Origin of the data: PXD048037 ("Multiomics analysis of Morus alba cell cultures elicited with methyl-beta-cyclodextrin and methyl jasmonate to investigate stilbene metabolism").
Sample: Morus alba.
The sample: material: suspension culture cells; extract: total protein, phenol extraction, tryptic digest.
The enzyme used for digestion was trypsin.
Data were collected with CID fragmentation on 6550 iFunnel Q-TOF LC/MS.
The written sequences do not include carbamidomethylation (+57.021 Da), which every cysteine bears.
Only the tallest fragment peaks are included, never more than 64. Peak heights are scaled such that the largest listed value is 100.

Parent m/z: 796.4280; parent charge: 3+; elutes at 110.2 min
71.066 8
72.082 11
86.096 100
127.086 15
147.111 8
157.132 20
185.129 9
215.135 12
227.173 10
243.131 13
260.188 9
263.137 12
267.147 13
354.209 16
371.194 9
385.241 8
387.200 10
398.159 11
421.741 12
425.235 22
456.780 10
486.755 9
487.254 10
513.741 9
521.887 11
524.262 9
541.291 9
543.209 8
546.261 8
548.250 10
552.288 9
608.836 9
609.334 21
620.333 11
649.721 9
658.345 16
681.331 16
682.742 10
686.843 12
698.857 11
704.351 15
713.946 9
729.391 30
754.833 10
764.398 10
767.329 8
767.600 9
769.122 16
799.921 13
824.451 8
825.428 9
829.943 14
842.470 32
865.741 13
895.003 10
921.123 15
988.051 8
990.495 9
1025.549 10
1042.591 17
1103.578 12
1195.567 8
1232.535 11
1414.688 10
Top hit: AIVEQYGQTIIESLLAK[Carbamyl]DQPK, probability 0.85
PTMs: carbamylation on K17 | Molecular formula: C106H175N27O35 | Monoisotopic mass: 2386.2744 Da | Precursor mass error: -5.1 ppm | Bond coverage: 11 of 20 | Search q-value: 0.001 | Residues whose order the peaks leave open: A1-I2, V3-Q5, G7-T9, I11-E12, S13-L14, D18-P20
Marked peaks:
71.066 8 ?
72.082 11 imm(V)
86.096 100 imm(L/I)
127.086 15 ?
147.111 8 y1
157.132 20 a2
185.129 9 b2
215.135 12 ?
227.173 10 ?
243.131 13 ?
260.188 9 ?
263.137 12 ?
267.147 13 ?
354.209 16 ?
371.194 9 ?
385.241 8 ?
387.200 10 ?
398.159 11 ?
421.741 12 y7++
425.235 22 ?
456.780 10 ?
486.755 9 ?
487.254 10 y4
513.741 9 ?
521.887 11 ?
524.262 9 b5-NH3
541.291 9 b5
543.209 8 ?
546.261 8 ?
548.250 10 ?
552.288 9 ?
608.836 9 ?
609.334 21 ?
620.333 11 ?
649.721 9 ?
658.345 16 y5
681.331 16 ?
682.742 10 ?
686.843 12 ?
698.857 11 ?
704.351 15 b6
713.946 9 ?
729.391 30 y6
754.833 10 ?
764.398 10 ?
767.329 8 ?
767.600 9 ?
769.122 16 ?
799.921 13 ?
824.451 8 y7-H2O
825.428 9 ?
829.943 14 ?
842.470 32 y7
865.741 13 ?
895.003 10 ?
921.123 15 ?
988.051 8 ?
990.495 9 b9
1025.549 10 y9-NH3
1042.591 17 y9
1103.578 12 b10
1195.567 8 ?
1232.535 11 ?
1414.688 10 ?